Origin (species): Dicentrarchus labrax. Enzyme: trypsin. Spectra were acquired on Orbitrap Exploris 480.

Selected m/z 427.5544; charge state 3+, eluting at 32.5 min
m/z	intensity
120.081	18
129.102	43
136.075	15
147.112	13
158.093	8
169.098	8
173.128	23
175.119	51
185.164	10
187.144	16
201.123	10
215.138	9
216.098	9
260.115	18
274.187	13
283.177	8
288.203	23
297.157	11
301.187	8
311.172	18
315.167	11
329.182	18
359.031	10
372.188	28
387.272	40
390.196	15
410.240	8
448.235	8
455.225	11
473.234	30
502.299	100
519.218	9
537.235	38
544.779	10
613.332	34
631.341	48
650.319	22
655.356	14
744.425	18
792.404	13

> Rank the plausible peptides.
{"KSSSM[+15.9949]LEDVLR": 0.99}

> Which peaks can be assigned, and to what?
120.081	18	none
129.102	43	none
136.075	15	none
147.112	13	none
158.093	8	y1-NH3
169.098	8	none
173.128	23	none
175.119	51	y1
185.164	10	none
187.144	16	none
201.123	10	none
215.138	9	none
216.098	9	none
260.115	18	b5-H2O²⁺
274.187	13	none
283.177	8	none
288.203	23	y2
297.157	11	none
301.187	8	none
311.172	18	none
315.167	11	none
329.182	18	none
359.031	10	none
372.188	28	b4-H2O
387.272	40	y3
390.196	15	b4
410.240	8	none
448.235	8	none
455.225	11	none
473.234	30	b5-CH4SO
502.299	100	y4
519.218	9	none
537.235	38	b5
544.779	10	none
613.332	34	y5-H2O
631.341	48	y5
650.319	22	b6
655.356	14	none
744.425	18	y6
792.404	13	none